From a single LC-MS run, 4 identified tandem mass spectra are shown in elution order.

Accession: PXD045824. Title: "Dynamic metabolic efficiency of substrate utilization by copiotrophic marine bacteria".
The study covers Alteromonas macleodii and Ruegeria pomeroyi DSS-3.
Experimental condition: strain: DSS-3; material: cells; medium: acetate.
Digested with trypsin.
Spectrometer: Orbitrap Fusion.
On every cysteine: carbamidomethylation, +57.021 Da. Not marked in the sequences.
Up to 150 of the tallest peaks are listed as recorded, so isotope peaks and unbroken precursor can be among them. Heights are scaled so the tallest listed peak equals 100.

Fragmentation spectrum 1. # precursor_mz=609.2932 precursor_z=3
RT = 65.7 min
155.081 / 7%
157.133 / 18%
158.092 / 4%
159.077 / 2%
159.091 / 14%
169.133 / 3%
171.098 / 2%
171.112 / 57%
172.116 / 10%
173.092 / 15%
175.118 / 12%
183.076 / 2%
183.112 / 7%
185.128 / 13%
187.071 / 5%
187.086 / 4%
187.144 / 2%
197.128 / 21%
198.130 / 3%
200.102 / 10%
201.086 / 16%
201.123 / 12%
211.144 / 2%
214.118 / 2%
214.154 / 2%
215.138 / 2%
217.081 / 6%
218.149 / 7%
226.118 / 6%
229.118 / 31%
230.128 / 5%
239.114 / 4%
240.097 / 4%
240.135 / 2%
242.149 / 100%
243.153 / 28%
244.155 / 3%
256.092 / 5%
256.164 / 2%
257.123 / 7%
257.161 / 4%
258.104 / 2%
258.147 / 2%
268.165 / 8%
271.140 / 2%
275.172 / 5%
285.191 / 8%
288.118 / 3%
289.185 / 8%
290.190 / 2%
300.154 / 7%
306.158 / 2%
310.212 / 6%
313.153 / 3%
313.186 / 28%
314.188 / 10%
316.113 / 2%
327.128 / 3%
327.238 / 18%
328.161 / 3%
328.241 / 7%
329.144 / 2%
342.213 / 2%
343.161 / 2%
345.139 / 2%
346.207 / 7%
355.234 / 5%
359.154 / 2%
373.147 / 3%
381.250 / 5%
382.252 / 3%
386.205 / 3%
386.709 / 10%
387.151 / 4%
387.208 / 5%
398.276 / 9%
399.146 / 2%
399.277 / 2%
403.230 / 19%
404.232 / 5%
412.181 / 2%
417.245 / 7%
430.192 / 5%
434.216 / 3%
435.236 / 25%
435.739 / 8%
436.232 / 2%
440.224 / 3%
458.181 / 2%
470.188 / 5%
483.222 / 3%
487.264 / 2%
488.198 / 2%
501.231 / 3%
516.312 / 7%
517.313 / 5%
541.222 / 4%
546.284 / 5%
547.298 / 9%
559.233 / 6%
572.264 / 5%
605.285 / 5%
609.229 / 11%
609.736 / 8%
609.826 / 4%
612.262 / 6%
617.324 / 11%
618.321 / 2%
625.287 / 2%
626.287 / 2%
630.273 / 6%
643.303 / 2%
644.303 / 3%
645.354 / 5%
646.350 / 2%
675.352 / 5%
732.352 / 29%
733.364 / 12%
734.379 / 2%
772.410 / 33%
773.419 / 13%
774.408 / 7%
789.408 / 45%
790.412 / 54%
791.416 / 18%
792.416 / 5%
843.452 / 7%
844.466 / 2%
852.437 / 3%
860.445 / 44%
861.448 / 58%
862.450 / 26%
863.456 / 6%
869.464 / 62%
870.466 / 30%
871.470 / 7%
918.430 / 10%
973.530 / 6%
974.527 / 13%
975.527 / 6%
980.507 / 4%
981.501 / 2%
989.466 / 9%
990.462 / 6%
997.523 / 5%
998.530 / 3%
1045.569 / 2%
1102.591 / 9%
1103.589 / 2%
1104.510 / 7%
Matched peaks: 175.12: y1, 306.16: y2, 434.22: y3, 547.30: y4, 675.35: y5, 772.41: y6, 386.71: y6(2+), 869.46: y7, 435.24: y7(2+), 997.52: y8, 201.09: b2, 488.20: b5, 559.23: b6, 630.27: b7, 158.09: y1-NH3, 852.44: y7-NH3, 183.08: b2-H2O, 399.15: b4-H2O, 470.19: b5-H2O, 541.22: b6-H2O, 612.26: b7-H2O, 173.09: a2, 214.12: AAA internal, 271.14: AAQ internal, 288.12: TDA internal, 328.16: AQQ internal, 329.14: DAAA internal, 359.15: TDAA internal, 387.21: y6(2+)+i, 435.74: y7(2+)+i, 773.42: y6+i, 870.47: y7+i, 871.47: y7+2i, 998.53: y8+i
Likeliest peptide: AETDAAAAQQPPQIQMR
Reliability: 90%
Modified residues: none; Formula: C75H124N24O27S; Backbone bonds with an ion: 12 of 16; Protein: Protein-export protein SecB (secB, Q5LLN4); Observed mass: 1824.858 Da; Order not fixed by the main ion series: A1-E2, T3-A5, A8-Q9

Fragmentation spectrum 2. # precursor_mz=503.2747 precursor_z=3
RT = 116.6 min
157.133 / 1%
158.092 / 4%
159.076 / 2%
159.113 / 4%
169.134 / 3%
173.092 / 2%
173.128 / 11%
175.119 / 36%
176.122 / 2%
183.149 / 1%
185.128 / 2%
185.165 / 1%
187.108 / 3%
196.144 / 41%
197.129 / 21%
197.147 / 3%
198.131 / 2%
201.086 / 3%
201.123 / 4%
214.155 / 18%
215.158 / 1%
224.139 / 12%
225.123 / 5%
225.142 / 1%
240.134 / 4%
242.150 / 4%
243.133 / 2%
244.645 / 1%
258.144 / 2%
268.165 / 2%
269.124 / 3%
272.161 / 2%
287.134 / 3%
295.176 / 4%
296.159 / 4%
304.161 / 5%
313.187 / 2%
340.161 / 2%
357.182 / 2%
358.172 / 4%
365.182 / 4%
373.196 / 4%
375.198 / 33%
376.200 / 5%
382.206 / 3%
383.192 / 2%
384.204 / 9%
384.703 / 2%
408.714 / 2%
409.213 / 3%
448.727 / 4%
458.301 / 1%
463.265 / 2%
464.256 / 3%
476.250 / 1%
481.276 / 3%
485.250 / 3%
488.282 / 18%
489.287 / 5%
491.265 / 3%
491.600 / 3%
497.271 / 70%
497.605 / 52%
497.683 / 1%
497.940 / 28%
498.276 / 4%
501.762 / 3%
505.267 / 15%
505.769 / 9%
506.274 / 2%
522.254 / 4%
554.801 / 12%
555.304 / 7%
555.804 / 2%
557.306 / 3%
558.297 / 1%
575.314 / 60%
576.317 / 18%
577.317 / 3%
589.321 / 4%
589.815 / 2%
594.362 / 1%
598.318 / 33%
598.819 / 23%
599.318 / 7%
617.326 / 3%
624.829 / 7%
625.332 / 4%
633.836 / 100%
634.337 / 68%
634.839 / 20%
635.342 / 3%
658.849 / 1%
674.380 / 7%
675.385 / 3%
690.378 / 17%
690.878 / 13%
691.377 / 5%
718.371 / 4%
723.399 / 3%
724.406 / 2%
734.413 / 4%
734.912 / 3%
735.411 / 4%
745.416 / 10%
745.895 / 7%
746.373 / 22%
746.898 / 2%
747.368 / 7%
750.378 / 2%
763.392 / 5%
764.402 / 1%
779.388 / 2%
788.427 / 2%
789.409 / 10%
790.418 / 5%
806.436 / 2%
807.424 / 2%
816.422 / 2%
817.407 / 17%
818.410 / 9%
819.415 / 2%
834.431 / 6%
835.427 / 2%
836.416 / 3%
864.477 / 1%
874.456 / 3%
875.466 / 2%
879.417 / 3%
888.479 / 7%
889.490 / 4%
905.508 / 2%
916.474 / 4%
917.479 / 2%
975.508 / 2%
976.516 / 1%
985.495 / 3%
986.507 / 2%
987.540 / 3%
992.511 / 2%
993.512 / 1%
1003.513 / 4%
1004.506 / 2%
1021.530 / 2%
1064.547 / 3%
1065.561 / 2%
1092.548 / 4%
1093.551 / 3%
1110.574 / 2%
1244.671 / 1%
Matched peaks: 175.12: y1, 304.16: y2, 375.20: y3, 488.28: y4, 244.65: y4(2+), 575.31: y5, 674.38: y6, 745.42: y7, 448.73: y8(2+), 505.27: y9(2+), 554.80: y10(2+), 598.32: y11(2+), 633.84: y12(2+), 690.38: y13(2+), 242.15: b2, 313.19: b3, 763.39: b7, 834.43: b8, 158.09: y1-NH3, 287.13: y2-NH3, 358.17: y3-NH3, 557.31: y5-H2O, 879.42: y8-NH3, 624.83: y12-H2O(2+), 224.14: b2-H2O, 225.12: b2-NH3, 295.18: b3-H2O, 296.16: b3-NH3, 382.21: b4-H2O, 383.19: b4-NH3, 481.28: b5-H2O, 594.36: b6-H2O, 746.37: b7-NH3, 816.42: b8-H2O, 817.41: b8-NH3, 916.47: b9-NH3, 1003.51: b10-NH3, 214.16: a2, 806.44: a8, 497.27: p-H2O(3+), 157.13: LA-CO internal, 159.08: AS internal, 159.11: SV-CO internal, 173.09: AE-CO internal, 173.13: SL-CO internal, 185.13: LA internal, 187.11: SV internal, 201.09: AE internal, 201.12: SL internal, 240.13: ASV-H2O internal, 258.14: ASV internal, 272.16: LAS internal, 176.12: y1+i, 215.16: a2+i, 225.14: b2-H2O+i, 376.20: y3+i, 489.29: y4+i, 497.61: p-H2O(3+)+i, 497.94: p-H2O(3+)+2i, 498.28: p-H2O(3+)+3i, 505.77: y9(2+)+i, 506.27: y9(2+)+2i, 555.30: y10(2+)+i, 555.80: y10(2+)+2i, 576.32: y5+i, 577.32: y5+2i, 598.82: y11(2+)+i, 599.32: y11(2+)+2i, 625.33: y12-H2O(2+)+i, 634.34: y12(2+)+i, 634.84: y12(2+)+2i, 635.34: y12(2+)+3i, 675.39: y6+i, 690.88: y13(2+)+i, 691.38: y13(2+)+2i, 764.40: b7+i, 818.41: b8-NH3+i, 819.42: b8-NH3+2i, 835.43: b8+i, 917.48: b9-NH3+i
Likeliest peptide: QLASVLEAVSLAER with a sodium ion in place of a proton (+21.982 Da); the site is not settled
Reliability: 90%
Protein: Small ribosomal subunit protein uS4 (rpsD, Q5LNM2); Observed mass: 1506.802 Da

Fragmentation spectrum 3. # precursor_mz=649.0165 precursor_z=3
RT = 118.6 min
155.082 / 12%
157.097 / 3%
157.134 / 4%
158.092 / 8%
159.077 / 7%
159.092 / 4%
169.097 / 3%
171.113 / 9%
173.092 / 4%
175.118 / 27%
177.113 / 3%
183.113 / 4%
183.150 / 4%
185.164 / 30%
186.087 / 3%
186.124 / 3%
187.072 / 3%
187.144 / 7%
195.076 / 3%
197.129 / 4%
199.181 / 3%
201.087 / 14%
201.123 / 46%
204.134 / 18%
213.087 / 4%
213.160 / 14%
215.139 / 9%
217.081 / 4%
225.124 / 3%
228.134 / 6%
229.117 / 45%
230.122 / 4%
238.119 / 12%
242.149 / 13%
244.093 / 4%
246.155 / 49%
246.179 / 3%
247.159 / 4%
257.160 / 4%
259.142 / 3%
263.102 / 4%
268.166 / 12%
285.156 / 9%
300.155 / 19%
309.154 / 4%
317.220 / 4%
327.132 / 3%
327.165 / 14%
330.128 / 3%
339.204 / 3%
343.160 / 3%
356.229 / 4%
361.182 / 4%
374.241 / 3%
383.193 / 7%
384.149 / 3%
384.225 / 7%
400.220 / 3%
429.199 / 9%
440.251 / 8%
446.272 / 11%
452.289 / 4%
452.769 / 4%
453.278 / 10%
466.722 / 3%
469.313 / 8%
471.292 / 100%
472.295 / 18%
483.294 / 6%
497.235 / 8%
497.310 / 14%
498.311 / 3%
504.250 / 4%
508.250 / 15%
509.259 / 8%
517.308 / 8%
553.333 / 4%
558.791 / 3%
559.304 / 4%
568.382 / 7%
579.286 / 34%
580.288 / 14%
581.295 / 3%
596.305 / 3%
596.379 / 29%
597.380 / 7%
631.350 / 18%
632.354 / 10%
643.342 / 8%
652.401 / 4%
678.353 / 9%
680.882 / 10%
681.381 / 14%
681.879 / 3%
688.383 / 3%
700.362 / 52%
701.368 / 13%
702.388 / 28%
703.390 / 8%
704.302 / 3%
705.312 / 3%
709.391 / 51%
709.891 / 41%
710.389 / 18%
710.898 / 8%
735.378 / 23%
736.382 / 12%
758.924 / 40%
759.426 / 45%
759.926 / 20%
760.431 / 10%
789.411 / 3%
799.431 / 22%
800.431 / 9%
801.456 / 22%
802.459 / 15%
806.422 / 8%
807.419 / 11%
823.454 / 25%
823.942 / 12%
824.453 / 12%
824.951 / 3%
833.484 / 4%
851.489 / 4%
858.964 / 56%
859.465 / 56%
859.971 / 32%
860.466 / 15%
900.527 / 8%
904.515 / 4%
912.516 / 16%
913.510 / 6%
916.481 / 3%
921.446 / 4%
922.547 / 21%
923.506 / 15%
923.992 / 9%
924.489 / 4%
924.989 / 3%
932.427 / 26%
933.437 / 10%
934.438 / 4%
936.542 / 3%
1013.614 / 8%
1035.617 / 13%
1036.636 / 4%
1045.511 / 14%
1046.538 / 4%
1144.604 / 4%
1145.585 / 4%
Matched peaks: 175.12: y1, 446.27: y4, 517.31: y5, 631.35: y6, 702.39: y7, 801.46: y8, 900.53: y9, 1013.61: y10, 680.88: y13(2+), 709.39: y14(2+), 758.92: y15(2+), 823.45: y16(2+), 858.96: y17(2+), 229.12: b2, 300.16: b3, 429.20: b4, 932.43: b9, 1045.51: b10, 158.09: y1-NH3, 259.14: y2-NH3, 186.12: y3-H2O(2+), 201.12: a2, 643.34: p-NH3(3+), 242.15: AGI internal, 268.17: GPI internal, 285.16: VAN internal, 330.13: EAE internal, 383.19: EVGP internal, 384.23: VVAN internal, 230.12: b2+i, 632.35: y6+i, 681.38: y13(2+)+i, 681.88: y13(2+)+2i, 703.39: y7+i, 709.89: y14(2+)+i, 710.39: y14(2+)+2i, 759.43: y15(2+)+i, 759.93: y15(2+)+2i, 760.43: y15(2+)+3i, 802.46: y8+i, 859.47: y17(2+)+i, 859.97: y17(2+)+2i, 860.47: y17(2+)+3i, 933.44: b9+i, 934.44: b9+2i
Likeliest peptide: VEAEVGPIDIVVANAGITR, carrying a sodium ion in place of a proton (+21.982 Da) at an undetermined site
Reliability: 90%
Protein: Acetoacetyl-CoA reductase (phbB, Q5LXA9); Observed mass: 1944.028 Da

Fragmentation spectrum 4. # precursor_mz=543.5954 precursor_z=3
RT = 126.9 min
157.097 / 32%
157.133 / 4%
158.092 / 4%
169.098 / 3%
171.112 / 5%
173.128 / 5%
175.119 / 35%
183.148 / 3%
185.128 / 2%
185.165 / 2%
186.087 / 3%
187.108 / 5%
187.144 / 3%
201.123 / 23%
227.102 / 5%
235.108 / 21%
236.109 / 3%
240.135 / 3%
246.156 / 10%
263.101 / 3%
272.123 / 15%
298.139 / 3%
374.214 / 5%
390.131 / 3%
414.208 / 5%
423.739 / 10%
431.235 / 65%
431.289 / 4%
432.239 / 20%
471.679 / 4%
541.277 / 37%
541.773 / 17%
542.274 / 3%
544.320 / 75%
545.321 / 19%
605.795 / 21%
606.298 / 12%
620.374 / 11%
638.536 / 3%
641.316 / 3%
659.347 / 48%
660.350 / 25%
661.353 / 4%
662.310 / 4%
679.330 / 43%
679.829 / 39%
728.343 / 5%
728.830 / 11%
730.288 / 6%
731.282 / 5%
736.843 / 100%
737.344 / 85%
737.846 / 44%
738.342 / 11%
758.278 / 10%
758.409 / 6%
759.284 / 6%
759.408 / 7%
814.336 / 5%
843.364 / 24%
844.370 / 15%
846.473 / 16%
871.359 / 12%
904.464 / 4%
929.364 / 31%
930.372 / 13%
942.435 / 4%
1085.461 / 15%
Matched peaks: 175.12: y1, 246.16: y2, 374.21: y3, 431.24: y4, 659.35: y6, 758.41: y7, 605.80: y11(2+), 679.33: y12(2+), 736.84: y13(2+), 157.10: b2, 272.12: b3, 758.28: b7, 871.36: b8, 1085.46: b10, 158.09: y1-NH3, 414.21: y4-NH3, 730.29: a7, 843.36: a8, 171.11: LG internal, 186.09: GQ internal, 235.11: DF-CO internal, 263.10: DF internal, 236.11: DF-CO internal+i, 432.24: y4+i, 606.30: y11(2+)+i, 660.35: y6+i, 661.35: y6+2i, 679.83: y12(2+)+i, 737.34: y13(2+)+i, 737.85: y13(2+)+2i, 738.34: y13(2+)+3i, 759.28: b7+i, 844.37: a8+i
Likeliest peptide: GVDFEGMLVDLGQAR with a sodium ion in place of a proton (+21.982 Da); the site is not settled
Reliability: 90%
Protein: Aromatic amino acid aminotransferase (tyrB, Q5LM44); Observed mass: 1627.764 Da